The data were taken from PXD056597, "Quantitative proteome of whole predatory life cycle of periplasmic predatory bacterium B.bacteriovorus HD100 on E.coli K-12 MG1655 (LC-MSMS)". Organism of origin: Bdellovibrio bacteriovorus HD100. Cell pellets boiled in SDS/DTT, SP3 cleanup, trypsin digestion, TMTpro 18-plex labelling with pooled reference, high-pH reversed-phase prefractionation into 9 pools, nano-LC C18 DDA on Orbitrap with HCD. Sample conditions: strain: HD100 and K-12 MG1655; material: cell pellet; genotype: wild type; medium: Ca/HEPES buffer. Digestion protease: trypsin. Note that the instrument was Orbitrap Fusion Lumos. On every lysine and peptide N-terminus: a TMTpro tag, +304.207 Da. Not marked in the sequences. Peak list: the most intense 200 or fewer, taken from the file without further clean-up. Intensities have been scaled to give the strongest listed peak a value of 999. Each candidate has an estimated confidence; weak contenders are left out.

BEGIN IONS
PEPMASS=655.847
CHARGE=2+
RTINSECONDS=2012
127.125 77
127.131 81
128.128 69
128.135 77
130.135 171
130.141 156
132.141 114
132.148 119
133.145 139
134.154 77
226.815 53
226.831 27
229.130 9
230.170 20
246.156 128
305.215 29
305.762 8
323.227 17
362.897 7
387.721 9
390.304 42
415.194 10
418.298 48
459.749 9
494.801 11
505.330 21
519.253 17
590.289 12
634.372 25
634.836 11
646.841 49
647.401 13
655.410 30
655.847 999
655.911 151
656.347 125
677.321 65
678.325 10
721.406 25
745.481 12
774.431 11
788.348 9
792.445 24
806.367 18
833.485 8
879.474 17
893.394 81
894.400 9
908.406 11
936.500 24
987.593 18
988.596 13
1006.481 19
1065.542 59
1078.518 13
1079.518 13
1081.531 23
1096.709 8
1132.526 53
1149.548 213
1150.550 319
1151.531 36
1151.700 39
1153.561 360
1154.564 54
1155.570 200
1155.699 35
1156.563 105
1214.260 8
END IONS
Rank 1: ISESASGEAR (almost certain)
PTMs: only the fixed ones
Explained intensity: 60%
Bonds covered: 8 of 9
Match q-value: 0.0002
From protein: N-methylhydantoinase B (hyuB, Q6MP11)
Residues: 190-199
Taxon: Bdellovibrio bacteriovorus
Peak labels: 246.156 is y_2; 519.253 is y_5; 590.289 is y_6; 677.321 is y_7; 806.367 is y_8; 893.394 is y_9; 418.298 is b_1; 505.330 is b_2; 634.372 is b_3; 721.406 is b_4; 792.445 is b_5; 879.474 is b_6; 936.500 is b_7; 1065.542 is b_8; 229.130 is y_2-NH3; 415.194 is y_4-NH3; 788.348 is y_8-H2O; 774.431 is b_5-H2O; 390.304 is a_1; 646.841 is parent-H2O²⁺; 655.847 is parent²⁺; 305.215 is tag ion; 127.125 is reporter; 127.131 is reporter; 128.128 is reporter; 128.135 is reporter; 130.135 is reporter; 130.141 is reporter; 132.141 is reporter; 132.148 is reporter; 133.145 is reporter; 134.154 is reporter; 656.347 is parent²⁺ 13C; 678.325 is y_7 13C; 894.400 is y_9 13C